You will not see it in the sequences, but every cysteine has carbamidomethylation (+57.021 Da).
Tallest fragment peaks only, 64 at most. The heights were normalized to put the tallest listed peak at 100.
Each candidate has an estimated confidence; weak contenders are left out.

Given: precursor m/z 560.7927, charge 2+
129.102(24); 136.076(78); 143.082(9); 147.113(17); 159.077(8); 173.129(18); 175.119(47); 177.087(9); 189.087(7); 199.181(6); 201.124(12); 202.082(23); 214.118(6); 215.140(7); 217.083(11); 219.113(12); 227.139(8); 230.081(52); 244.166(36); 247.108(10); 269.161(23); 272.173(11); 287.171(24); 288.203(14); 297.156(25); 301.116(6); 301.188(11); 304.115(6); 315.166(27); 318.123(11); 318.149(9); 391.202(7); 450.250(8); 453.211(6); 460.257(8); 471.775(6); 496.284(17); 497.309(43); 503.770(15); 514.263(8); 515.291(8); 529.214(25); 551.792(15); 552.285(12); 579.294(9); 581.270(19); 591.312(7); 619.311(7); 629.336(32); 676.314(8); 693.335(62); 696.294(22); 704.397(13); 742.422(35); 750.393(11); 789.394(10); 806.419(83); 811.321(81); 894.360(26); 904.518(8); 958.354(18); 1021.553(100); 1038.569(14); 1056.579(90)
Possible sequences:
* GGSIINEM(ox)RK - confident
Chemical formula: C45H81N15O16S; Calculated monoisotopic mass: 1119.5706 Da; Precursor error: +0.2 ppm; Share of listed intensity explained: 32%; Cleavages seen: 7 of 9; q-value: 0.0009; Precursor neutral mass: 1119.571 Da; Order not fixed by the main ion series: M8-R9
Matched peaks:
* 806.42 = y6+
* 693.34 = y5+
* 742.42 = y6-CH4SO+
* 629.34 = y5-CH4SO+
* 315.17 = b4+
* 297.16 = b4-H2O+
* 129.10 = y1-H2O+
* 287.17 = a4+
* 202.08 = b3+
* 147.11 = y1+
* 503.77 = y8++
* 551.79 = p-H2O++
* 552.29 = p-NH3++
* 789.39 = y6-NH3+
* 579.29 = y4+
* 515.29 = y4-CH4SO+
* 450.25 = y3+
* 676.31 = y5-NH3+
* 460.26 = y7++
* 471.78 = y8-CH4SO++

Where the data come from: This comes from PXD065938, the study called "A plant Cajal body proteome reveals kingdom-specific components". The sample originates from Nicotiana benthamiana. Sample conditions: material: leaf nuclear fractions and isolated Cajal bodies; extract: fluorescence-activated sorted nuclei and particles, crosslink reversed; method: label-free, Orbitrap Exploris 480, top20 HCD; pooled peak list. Cleavage enzyme: trypsin. These are deconvoluted peaks, so an ion of higher charge, the precursor included, can appear at its 1+ m/z.